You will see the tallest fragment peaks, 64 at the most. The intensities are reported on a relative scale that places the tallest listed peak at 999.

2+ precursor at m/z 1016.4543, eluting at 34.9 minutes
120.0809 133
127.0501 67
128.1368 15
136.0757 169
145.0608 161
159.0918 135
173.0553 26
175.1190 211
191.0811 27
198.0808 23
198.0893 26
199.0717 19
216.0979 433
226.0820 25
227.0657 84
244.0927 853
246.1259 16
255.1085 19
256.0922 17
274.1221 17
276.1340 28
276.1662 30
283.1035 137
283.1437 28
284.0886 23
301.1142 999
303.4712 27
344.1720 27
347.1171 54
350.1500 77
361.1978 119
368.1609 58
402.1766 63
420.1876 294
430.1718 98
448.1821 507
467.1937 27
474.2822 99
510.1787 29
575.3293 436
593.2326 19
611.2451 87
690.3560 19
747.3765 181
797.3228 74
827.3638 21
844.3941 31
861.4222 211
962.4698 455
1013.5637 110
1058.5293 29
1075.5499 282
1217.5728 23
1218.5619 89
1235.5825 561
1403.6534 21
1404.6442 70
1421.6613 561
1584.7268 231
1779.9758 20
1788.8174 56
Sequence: [+57.0215]-DAGFYWC[+57.0215]LTNGDTLWR (confidence 0.80); alternatively D[+57.0215]AGFYWC[+57.0215]LTNGDTLWR (confidence 0.10)
Same sequence; the site is what is uncertain.
Taxon: Homo sapiens; Neutral mass: 2030.894 Da
Peak assignments (first sequence): 120.0809 = F immonium | 136.0757 = Y immonium | 145.0608 = a1 | 159.0918 = W immonium | 173.0553 = b1 | 175.1190 = y1 | 216.0979 = a2 | 226.0820 = b2-H2O | 244.0927 = b2 | 246.1259 = internal-C[+57.0215]L-CO | 274.1221 = internal-C[+57.0215]L | 276.1340 = internal-AGF | 283.1035 = b3-H2O | 301.1142 = b3 | 344.1720 = y2-NH3 | 347.1171 = internal-WC[+57.0215] | 350.1500 = internal-YW | 361.1978 = y2 | 368.1609 = internal-GFY | 420.1876 = a4 | 430.1718 = b4-H2O | 448.1821 = b4 | 474.2822 = y3 | 510.1787 = internal-YWC[+57.0215] | 575.3293 = y4 | 593.2326 = b5-H2O | 611.2451 = b5 | 690.3560 = y5 | 747.3765 = y6 | 797.3228 = b6 | 844.3941 = y7-NH3 | 861.4222 = y7 | 962.4698 = y8 | 1058.5293 = y9-NH3 | 1075.5499 = y9 | 1217.5728 = y10-H2O | 1218.5619 = y10-NH3 | 1235.5825 = y10 | 1403.6534 = y11-H2O | 1404.6442 = y11-NH3 | 1421.6613 = y11 | 1584.7268 = y12 | 1788.8174 = y14

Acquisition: Species: Homo sapiens. The proteins had been digested by trypsin. The instrument was Q Exactive HF.